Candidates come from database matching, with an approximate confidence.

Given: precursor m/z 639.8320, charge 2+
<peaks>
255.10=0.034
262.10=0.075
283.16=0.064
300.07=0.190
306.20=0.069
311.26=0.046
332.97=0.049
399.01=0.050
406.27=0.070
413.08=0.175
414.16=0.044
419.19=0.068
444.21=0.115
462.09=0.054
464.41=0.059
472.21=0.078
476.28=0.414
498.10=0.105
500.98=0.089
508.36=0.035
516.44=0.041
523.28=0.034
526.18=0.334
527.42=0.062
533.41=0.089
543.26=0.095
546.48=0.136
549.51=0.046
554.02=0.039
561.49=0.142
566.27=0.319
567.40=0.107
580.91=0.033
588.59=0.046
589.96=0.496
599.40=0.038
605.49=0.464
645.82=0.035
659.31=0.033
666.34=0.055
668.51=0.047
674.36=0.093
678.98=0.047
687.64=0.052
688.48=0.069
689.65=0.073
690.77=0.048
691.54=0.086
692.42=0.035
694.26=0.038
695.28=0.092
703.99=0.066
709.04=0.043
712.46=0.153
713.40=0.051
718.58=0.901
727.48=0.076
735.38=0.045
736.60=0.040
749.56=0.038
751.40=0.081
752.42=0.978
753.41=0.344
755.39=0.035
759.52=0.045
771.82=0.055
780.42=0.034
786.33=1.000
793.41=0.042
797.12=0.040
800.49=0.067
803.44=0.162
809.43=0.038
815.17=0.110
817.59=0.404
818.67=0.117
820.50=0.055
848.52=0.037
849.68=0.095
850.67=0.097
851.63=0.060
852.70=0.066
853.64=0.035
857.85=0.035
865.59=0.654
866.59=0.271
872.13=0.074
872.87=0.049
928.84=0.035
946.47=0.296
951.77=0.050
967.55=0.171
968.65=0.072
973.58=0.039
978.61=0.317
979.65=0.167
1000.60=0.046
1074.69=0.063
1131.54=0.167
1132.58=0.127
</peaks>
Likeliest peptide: FGGAEVIEGLMR 99%
Elemental formula: C56H91N15O17S
Calculated monoisotopic mass: 1277.6438 Da
Bonds covered: 10 of 11
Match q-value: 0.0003
Protein match: Intercellular adhesion molecule 5 (ICAM5, A0AAA9S660)
Protein's organism: Bos taurus
Order not fixed by the main ion series: M11-R12
Peak annotations:
ion	m/z
y2	306.20
y3	419.19
y4	476.28
y5	605.49
y6	718.58
y7	817.59
y8	946.47
y10	1074.69
y11	1131.54
y11++	566.27
b3	262.10
b6	561.49
b7	674.36
b8	803.44
b10	973.58
y7-NH3	800.49
y9-NH3	1000.60
b5-H2O	444.21
b6-H2O	543.26
y7 M+1	818.67
y11 M+1	1132.58

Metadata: Sample species: Bos taurus. Experimental condition: material: brain cortex; health: healthy; treatment: aged (16-24 years). Protein digestion was performed with trypsin. Data were collected with CID fragmentation on LTQ Orbitrap. The fragment scans are low resolution (about ±0.5 m/z).